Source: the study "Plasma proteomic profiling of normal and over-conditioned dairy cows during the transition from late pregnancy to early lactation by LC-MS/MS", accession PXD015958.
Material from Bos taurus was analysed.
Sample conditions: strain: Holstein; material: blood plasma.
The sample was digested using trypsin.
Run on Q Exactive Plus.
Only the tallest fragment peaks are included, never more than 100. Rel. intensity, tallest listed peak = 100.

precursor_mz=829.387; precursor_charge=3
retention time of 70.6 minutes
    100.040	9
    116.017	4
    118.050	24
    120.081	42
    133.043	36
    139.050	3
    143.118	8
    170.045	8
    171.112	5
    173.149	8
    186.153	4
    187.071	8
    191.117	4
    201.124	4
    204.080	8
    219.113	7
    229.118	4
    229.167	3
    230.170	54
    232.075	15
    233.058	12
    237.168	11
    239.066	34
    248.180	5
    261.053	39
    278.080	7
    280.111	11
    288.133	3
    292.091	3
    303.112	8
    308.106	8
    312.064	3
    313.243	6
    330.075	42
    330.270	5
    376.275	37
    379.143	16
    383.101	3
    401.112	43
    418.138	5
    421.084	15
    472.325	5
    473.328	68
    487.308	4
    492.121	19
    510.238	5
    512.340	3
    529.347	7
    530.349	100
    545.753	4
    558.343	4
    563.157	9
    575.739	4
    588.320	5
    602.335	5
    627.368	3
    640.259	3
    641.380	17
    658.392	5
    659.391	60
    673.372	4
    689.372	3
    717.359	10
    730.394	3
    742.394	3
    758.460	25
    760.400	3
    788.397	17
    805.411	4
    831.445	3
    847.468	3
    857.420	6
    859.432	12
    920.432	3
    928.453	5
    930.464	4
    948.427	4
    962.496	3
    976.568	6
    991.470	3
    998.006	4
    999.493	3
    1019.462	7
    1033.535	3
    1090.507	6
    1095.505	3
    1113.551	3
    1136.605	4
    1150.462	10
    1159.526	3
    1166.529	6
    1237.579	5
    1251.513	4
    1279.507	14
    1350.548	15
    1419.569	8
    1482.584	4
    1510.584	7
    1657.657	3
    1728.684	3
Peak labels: 376.275 [y1 +K[+229.1629]] | 473.328 [y2 +P] | 237.168 [y2²⁺] | 530.349 [y3 +G] | 659.391 [y4 +E] | 758.460 [y5 +V] | 976.568 [y7 +FA] | 1136.605 [y8 +C[+57.0215]] | 1150.462 [b7] | 575.739 [b7²⁺] | 1279.507 [b8 +E] | 640.259 [b8²⁺] | 1350.548 [b9 +A] | 1510.584 [b10 +C[+57.0215]] | 1657.657 [b11 +F] | 1728.684 [b12 +A] | 512.340 [y3-H2O] | 641.380 [y4-H2O] | 1251.513 [a8] | 1482.584 [a10] | 303.112 [int. C[+57.0215]AA] | 379.143 [int. AC[+57.0215]F] | 418.138 [int. C[+57.0215]AAD] | 120.081 [immonium F] | 133.043 [immonium C(cam)] | 230.170 [cleaved tag]
Proposed peptide: [+229.1629]-C[+57.0215]C[+57.0215]AADDK[+100.0160]EAC[+57.0215]FAVEGPK[+229.1629] [strong]
Molecular formula: C98[13C]8H166N24[15N]2O36S3; Matched intensity: 49%; Bond coverage: 10 of 16; Observed mass: 2485.139 Da; Residues the ladder does not order: C1-K7